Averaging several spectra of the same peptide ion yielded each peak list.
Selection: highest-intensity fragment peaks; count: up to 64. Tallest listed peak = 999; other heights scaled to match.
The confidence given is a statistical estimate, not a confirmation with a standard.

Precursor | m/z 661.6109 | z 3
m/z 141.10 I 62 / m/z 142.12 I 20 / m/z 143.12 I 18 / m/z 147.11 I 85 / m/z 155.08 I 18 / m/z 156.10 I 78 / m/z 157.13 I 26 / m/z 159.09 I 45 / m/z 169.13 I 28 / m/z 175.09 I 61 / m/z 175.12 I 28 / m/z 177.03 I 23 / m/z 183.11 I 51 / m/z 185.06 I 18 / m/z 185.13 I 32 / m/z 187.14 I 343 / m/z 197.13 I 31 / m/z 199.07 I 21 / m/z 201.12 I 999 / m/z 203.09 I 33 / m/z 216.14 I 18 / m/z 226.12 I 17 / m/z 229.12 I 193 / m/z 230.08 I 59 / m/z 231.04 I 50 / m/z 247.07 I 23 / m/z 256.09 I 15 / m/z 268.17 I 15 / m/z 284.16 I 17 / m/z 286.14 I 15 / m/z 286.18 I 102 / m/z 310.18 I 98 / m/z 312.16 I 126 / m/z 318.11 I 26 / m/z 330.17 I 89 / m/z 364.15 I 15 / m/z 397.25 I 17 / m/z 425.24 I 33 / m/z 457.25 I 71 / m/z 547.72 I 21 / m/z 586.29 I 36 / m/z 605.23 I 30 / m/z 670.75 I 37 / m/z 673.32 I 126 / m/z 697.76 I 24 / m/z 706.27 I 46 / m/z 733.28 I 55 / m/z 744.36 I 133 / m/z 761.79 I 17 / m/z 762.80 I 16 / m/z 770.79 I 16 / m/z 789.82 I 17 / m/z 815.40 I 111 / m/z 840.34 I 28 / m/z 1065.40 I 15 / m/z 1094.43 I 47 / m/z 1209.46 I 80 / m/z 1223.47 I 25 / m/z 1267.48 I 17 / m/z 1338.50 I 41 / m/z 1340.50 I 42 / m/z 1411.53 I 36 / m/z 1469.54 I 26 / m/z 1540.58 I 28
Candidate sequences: {"DITLAMDC[+305.0682]AASEFYK": 0.99}
Chemical formula: C83H127N19O31S3; Calculated mass: 1981.8108 Da; Matched intensity: 63%; Bonds covered: 13 of 14; Organism: Escherichia coli; Residues whose order the peaks leave open: D1-I2
Annotated peaks: y1 at 147.11, LA-CO internal at 157.13, AM-CO internal at 175.09, LA internal at 185.13, a2 at 201.12, AM internal at 203.09, b2 at 229.12, MD internal at 247.07, TLA-H2O internal at 268.17, TLA internal at 286.18, y2 at 310.18, b3-H2O at 312.16, AMD internal at 318.11, b3 at 330.17, SEF internal at 364.15, b4-H2O at 425.24, y3 at 457.25, y4 at 586.29, y5 at 673.32, y6 at 744.36, y11-H2O²⁺ at 761.79, y11²⁺ at 770.79, y7 at 815.40, y8 at 1223.47, y9 at 1338.50, y10 at 1469.54, y11 at 1540.58

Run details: The sample comes from Escherichia coli. The data were collected using HCD fragmentation.